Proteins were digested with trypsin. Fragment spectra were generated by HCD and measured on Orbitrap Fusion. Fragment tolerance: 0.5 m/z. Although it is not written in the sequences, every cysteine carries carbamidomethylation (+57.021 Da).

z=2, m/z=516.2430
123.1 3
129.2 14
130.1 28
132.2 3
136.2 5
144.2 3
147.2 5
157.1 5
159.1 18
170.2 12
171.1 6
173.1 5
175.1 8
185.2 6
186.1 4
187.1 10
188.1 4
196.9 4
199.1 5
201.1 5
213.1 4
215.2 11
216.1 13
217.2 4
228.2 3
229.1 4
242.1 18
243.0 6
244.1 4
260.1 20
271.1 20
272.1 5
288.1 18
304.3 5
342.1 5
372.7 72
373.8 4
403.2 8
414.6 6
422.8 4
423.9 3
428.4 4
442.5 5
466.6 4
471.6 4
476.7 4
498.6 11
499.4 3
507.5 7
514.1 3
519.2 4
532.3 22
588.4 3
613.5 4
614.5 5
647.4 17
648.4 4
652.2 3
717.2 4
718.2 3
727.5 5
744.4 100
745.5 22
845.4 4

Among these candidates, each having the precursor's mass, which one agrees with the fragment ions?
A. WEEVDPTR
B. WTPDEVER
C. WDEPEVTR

Result: B, WTPDEVER. Matched b and y ions by option: 4 for A, 10 for B and 3 for C.

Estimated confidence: 0.99
Peak annotations: 175.1 y1; 304.3 y2; 403.2 y3; 532.3 y4; 647.4 y5; 744.4 y6; 372.7 y6++; 845.4 y7; 288.1 b2; 157.1 y1-H2O; 260.1 a2; 648.4 y5 isotope; 745.5 y6 isotope